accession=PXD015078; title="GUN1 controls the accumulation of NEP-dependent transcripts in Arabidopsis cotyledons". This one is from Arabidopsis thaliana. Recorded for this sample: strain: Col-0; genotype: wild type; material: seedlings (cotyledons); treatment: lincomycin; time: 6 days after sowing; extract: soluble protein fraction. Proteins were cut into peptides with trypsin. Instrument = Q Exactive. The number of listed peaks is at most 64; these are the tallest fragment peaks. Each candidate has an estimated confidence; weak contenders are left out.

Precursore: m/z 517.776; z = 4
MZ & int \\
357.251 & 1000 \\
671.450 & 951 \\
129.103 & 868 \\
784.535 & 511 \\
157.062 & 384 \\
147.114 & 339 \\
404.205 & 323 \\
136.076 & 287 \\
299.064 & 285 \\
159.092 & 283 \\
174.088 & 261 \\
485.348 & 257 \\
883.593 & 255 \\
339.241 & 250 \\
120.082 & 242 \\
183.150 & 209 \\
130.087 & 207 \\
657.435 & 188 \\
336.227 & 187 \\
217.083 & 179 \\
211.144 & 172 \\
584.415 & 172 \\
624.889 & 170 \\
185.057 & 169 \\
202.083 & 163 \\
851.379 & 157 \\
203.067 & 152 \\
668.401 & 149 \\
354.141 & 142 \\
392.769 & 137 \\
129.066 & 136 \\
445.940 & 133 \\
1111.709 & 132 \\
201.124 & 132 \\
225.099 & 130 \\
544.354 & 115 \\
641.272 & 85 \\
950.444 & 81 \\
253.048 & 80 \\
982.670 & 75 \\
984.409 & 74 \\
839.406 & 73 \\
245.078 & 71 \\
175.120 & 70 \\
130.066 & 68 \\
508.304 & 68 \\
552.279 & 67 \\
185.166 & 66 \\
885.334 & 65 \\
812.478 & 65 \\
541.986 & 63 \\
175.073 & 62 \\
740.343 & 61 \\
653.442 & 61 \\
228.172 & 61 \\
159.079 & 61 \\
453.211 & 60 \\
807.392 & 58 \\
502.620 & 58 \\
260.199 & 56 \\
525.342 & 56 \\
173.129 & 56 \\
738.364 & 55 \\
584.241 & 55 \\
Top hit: NSDETWSHEVVISVKPLK
Match probability: 99%
Observed mass: 2067.075 Da
Matched peaks: y3 357.251 | y6 671.450 | y1-H2O 129.103 | y7 784.535 | y1 147.114 | imm. W 159.092 | a2 174.088 | y4 485.348 | y8 883.593 | y3-H2O 339.241 | internal PL-CO 183.150 | y1-NH3 130.087 | y6++ 336.227 | internal DE-CO 217.083 | internal PL 211.144 | y5 584.415 | y11++ 624.889 | b2-NH3 185.057 | b2 202.083 | internal SD 203.067 | y12++ 668.401 | internal SHE 354.141 | y7++ 392.769 | y12+++ 445.940 | y10 1111.709 | internal IS 201.124 | internal SH 225.099 | y9 982.670 | internal DE 245.078 | internal SD-CO 175.073 | y6-H2O 653.442 | internal VK 228.172 | internal SHEV 453.211 | y2 260.199 | internal IS-CO 173.129 | b10-H2O++ 584.241